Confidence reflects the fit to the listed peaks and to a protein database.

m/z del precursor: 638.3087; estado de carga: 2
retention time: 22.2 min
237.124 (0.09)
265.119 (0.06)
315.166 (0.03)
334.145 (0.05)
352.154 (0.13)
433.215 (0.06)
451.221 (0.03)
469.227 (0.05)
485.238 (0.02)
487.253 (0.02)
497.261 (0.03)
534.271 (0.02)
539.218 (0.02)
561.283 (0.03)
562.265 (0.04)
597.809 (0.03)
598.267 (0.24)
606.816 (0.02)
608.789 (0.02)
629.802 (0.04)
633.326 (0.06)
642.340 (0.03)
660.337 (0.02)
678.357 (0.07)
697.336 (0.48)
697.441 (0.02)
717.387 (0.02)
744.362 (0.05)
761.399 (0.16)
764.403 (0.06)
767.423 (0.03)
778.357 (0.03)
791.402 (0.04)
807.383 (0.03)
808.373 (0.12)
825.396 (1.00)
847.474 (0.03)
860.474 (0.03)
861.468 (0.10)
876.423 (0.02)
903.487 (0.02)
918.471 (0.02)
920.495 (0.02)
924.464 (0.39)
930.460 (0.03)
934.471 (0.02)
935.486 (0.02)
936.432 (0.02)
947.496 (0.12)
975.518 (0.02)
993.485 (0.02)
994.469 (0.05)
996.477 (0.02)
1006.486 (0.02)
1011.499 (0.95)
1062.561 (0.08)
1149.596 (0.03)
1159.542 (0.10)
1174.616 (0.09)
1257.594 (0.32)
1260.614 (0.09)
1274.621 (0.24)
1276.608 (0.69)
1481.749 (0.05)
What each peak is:
- y6, 825.396
- y8, 1011.499
- y5, 697.336
- y7, 924.464
- y4, 598.267
- y6-CH4SO, 761.399
- b3, 352.154
- y8-CH4SO, 947.496
- y6-NH3, 808.373
- a2, 237.124
- b6, 678.357
- b4-H2O, 433.215
- b2, 265.119
- b3-H2O, 334.145
- y3, 469.227
- y8-NH3, 994.469
- prec-NH3^2, 629.802
- b7, 807.383
- internal-SVQ, 315.166
- b4, 451.221
- y4-CH4SO, 534.271
- y8-H2O, 993.485
- b6-H2O, 660.337
Likeliest peptide: TYSVQVEM[Oxidation]FR
How sure: confident, 99%
Alternatives: -
Formula: C56H86N14O18S
Calculated monoisotopic mass: 1274.5965 Da
Mass error: +5.0 ppm
Cleavages seen: 6 of 9
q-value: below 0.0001
Measured neutral mass: 1274.603 Da
Residues the ladder does not order: T1-Y2, M8-R10

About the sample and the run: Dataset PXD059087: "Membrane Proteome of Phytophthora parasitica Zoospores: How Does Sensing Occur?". Sample source (organism): Phytophthora nicotianae. The sample: material: zoospore flagella membrane fraction; time: zoospore stage; medium: V8 liquid medium, then 2% water agar for 7 days, zoospores released in water; extract: membrane-enriched (Mem-PER), SDS-PAGE gel band in-gel tryptic digest. The sample was digested using trypsin. MS instrument: timsTOF Pro.